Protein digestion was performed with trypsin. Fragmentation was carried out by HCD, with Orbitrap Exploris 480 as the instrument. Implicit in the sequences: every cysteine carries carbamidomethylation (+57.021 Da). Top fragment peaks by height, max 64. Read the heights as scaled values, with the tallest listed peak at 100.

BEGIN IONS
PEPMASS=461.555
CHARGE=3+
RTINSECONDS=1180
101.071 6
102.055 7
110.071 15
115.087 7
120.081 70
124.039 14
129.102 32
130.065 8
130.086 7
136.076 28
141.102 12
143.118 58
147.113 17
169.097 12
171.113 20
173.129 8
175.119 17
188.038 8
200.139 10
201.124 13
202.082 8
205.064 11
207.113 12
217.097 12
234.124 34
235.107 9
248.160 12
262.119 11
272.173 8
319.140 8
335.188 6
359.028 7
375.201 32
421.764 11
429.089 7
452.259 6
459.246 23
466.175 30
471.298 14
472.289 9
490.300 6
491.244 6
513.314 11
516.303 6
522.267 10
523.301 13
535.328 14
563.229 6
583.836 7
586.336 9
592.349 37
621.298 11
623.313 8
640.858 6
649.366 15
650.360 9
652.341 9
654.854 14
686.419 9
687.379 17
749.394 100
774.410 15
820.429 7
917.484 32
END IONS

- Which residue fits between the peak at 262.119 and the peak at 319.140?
  Delta = 57.021; match: glycine (G) (residue mass 57.021).

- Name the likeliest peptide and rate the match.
  NFGM(+15.99)PAPEGYRK, 99%

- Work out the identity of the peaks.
  147.113 -> y1 | 523.301 -> y4 | 652.341 -> y5 | 749.394 -> y6 | 375.201 -> y6++ | 820.429 -> y7 | 917.484 -> y8 | 459.246 -> y8++ | 262.119 -> b2 | 319.140 -> b3 | 466.175 -> b4 | 563.229 -> b5 | 129.102 -> y1-H2O | 130.086 -> y1-NH3 | 234.124 -> a2 | 141.102 -> int. PA-CO | 169.097 -> int. PA | 205.064 -> int. GM(+15.99) | 102.055 -> imm E | 120.081 -> imm F | 136.076 -> imm Y